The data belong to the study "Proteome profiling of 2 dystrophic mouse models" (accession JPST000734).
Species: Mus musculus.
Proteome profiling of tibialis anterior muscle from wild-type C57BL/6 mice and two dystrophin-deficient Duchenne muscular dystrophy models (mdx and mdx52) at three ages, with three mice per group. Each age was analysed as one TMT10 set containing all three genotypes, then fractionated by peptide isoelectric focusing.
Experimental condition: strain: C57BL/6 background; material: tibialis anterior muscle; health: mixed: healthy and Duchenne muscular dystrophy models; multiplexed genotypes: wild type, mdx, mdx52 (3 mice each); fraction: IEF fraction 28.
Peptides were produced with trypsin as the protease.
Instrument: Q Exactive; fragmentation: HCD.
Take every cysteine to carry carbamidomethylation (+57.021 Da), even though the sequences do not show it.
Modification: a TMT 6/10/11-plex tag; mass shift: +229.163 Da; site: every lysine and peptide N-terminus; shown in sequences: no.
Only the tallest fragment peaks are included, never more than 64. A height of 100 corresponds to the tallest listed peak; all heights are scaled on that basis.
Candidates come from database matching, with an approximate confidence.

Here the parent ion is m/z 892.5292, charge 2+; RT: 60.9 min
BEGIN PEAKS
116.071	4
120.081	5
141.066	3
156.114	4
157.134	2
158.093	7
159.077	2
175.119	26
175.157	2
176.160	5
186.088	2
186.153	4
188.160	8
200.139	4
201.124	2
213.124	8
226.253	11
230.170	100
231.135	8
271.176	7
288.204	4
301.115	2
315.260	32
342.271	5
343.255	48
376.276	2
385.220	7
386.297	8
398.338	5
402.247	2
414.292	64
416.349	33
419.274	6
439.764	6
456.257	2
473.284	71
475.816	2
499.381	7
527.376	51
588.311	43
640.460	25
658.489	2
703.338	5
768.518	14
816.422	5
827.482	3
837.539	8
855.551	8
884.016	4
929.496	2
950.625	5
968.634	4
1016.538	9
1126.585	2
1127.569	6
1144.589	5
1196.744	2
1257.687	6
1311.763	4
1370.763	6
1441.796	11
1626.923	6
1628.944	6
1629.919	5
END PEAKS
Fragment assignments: y1 +R 175.119, y2 +L 288.204, y3 +N 402.247, y4 +A 473.284, y5 +D 588.311, y6 +D 703.338, y7 +L 816.422, y9 +SL 1016.538, y10 +Q 1144.589, y11 +L 1257.687, y12 +L 1370.763, y13 +A 1441.796, b1 +I 343.255, b2 +A 414.292, b3 +L 527.376, b4 +L 640.460, b5 +Q 768.518, b6 +S 855.551, b7 +L 968.634, b9 +LD 1196.744, b10 +D 1311.763, y1-NH3 158.093, y2-NH3 271.176, y3-NH3 385.220, y4-NH3 456.257, y10-H2O 1126.585, y10-NH3 1127.569, b6-H2O 837.539, b7-H2O 950.625, a1 315.260, a2 386.297, a3 499.381, prec-NH3(2+) 884.016, AN internal 186.088, SL internal 201.124, DAN internal 301.115, intact tag 230.170
Likeliest peptide: IALLQSLLDDANLR
Estimated confidence: 0.99
Runners-up: none found
Calculated monoisotopic mass: 1783.0406 Da; Precursor error: +1.8 ppm; Bond coverage: 13 of 13; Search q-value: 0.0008; Measured neutral mass: 1783.044 Da; Stretches of unproven order: none